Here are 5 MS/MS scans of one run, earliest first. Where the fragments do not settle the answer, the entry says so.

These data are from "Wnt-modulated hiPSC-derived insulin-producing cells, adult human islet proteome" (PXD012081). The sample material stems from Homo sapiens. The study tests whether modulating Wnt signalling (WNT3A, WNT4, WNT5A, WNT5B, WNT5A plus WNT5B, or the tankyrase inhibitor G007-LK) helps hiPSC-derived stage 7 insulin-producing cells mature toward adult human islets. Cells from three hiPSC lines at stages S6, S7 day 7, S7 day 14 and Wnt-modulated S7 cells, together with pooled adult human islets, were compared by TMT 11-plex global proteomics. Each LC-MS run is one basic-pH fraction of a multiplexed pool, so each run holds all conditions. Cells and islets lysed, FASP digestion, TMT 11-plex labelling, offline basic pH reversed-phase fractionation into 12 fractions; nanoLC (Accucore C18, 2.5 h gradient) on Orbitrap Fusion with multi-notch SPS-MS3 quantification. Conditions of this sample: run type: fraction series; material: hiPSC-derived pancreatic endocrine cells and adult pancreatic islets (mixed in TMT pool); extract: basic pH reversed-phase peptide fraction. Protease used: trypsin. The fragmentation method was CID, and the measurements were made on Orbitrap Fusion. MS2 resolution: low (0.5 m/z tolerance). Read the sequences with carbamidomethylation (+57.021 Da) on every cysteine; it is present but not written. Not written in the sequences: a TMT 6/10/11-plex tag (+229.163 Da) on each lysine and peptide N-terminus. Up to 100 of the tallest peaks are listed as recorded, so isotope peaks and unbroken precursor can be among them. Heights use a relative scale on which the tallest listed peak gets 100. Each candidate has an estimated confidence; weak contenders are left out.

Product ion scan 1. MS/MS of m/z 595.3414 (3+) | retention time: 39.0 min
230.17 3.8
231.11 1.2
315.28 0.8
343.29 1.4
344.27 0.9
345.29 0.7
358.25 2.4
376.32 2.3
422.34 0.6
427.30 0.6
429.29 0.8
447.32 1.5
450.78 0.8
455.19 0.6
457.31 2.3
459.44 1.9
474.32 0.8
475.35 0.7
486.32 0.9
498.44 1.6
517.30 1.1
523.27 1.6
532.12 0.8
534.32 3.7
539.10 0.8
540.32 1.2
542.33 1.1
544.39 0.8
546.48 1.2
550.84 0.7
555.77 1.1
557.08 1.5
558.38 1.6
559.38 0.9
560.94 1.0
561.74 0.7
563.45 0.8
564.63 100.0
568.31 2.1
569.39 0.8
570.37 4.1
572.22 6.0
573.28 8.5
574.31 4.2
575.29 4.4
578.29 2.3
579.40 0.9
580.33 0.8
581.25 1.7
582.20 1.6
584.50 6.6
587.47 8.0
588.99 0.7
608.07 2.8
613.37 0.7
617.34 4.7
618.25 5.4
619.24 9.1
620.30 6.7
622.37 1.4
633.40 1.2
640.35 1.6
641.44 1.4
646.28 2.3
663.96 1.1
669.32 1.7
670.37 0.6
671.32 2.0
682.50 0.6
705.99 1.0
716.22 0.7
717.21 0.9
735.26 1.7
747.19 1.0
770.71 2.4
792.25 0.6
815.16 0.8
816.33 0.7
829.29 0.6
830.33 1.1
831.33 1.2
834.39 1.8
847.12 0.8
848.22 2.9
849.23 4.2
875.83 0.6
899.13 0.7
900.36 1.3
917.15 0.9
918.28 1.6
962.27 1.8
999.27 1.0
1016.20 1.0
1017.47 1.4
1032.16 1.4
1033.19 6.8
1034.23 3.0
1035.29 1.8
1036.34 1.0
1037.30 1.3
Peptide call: no reliable match

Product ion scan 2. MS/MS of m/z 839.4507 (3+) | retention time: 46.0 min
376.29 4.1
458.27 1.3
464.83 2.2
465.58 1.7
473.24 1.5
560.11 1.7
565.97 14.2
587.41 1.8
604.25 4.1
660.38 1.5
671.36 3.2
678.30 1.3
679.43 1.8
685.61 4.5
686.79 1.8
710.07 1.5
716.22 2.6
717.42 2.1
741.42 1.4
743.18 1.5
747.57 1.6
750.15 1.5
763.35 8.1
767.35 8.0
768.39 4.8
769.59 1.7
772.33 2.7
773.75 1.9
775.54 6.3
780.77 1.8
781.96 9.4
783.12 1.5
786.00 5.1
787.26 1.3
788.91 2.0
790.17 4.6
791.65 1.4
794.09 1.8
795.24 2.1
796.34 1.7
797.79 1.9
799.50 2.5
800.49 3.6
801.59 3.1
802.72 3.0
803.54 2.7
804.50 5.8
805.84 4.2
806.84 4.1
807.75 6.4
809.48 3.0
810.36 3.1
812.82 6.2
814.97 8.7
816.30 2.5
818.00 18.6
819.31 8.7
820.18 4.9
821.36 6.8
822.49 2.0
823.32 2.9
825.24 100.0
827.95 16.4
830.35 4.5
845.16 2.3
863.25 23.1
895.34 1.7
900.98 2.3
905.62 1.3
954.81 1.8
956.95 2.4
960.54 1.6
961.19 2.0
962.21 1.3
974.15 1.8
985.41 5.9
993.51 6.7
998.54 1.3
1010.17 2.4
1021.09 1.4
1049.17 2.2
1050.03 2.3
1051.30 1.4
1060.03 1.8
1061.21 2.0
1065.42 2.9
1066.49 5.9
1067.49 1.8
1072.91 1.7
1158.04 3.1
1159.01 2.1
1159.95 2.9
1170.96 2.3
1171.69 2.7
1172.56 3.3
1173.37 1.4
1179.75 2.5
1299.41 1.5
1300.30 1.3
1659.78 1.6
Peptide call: no peptide assigned

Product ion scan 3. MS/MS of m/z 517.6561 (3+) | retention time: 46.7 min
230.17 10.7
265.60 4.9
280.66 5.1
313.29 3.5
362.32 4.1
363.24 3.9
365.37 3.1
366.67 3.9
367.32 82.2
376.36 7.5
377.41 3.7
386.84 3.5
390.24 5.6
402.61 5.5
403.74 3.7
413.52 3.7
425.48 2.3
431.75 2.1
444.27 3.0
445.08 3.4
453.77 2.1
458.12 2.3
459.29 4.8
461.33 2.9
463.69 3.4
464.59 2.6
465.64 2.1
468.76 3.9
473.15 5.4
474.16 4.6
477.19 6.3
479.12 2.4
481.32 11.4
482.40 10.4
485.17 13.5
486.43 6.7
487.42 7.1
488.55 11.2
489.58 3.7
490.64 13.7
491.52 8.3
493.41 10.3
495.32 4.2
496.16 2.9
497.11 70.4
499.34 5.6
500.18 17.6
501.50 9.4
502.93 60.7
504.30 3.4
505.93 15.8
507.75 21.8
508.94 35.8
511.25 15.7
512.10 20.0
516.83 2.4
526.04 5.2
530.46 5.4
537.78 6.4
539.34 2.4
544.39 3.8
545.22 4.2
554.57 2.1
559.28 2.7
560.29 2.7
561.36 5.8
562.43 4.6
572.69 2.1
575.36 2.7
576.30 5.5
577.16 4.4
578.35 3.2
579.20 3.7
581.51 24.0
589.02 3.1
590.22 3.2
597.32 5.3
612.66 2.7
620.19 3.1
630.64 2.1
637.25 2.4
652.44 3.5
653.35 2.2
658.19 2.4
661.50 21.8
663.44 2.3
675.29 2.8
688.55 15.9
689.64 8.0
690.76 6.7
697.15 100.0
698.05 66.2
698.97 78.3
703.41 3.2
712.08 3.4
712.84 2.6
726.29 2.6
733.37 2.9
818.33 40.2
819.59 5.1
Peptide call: CSLIDKK, 0.65
Peak identities:
376.36,y1
367.32,y2 2+
481.32,y4 2+
581.51,y6 2+
390.24,b1
477.19,b2
590.22,b3
703.41,b4
818.33,b5

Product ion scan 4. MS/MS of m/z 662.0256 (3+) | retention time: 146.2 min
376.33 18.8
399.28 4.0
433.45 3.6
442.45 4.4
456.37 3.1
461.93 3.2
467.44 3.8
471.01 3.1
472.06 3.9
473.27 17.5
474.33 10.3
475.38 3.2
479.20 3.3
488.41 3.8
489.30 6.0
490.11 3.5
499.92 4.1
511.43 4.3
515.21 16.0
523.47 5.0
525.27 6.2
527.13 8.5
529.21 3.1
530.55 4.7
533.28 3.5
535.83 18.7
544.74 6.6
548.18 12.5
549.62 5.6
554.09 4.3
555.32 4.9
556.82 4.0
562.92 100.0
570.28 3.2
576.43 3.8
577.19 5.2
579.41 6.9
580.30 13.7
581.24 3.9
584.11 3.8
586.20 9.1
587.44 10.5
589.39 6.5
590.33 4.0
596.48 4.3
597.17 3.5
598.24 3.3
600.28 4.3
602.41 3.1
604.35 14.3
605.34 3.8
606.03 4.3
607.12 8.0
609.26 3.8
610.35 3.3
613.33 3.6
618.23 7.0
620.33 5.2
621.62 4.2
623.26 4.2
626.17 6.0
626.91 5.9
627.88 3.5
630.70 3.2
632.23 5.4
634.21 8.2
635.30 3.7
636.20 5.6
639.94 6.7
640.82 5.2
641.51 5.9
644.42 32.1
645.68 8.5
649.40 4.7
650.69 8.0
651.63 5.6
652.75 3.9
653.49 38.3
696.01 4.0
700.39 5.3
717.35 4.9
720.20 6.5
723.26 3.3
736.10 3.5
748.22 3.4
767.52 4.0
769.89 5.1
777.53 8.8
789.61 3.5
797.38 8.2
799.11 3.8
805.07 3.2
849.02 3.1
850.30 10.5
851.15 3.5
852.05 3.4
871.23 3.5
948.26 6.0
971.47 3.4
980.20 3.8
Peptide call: none found

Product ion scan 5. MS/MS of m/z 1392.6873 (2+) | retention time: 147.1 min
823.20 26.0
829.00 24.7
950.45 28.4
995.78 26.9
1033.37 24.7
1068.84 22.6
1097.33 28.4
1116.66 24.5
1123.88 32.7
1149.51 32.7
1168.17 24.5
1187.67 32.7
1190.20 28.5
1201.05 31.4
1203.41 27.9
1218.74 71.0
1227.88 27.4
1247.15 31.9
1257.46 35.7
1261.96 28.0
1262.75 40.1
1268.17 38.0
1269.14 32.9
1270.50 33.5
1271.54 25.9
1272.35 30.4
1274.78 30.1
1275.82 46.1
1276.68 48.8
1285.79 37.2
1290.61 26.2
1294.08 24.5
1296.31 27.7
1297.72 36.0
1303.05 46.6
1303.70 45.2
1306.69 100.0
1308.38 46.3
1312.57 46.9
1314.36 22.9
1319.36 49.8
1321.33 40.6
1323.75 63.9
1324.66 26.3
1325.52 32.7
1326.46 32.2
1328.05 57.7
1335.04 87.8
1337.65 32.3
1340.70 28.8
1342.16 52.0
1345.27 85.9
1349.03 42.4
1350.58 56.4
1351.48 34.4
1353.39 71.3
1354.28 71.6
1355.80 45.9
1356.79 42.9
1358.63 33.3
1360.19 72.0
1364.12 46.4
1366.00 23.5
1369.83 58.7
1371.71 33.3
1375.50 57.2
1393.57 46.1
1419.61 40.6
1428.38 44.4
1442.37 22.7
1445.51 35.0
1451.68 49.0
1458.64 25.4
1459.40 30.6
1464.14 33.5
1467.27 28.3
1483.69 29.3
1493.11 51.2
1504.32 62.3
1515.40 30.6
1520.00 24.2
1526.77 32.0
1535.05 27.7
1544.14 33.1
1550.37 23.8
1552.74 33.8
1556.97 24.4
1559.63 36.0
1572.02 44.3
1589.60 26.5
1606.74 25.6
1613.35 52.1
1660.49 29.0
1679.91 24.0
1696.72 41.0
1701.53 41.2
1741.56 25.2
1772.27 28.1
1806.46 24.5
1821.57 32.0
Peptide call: no peptide assigned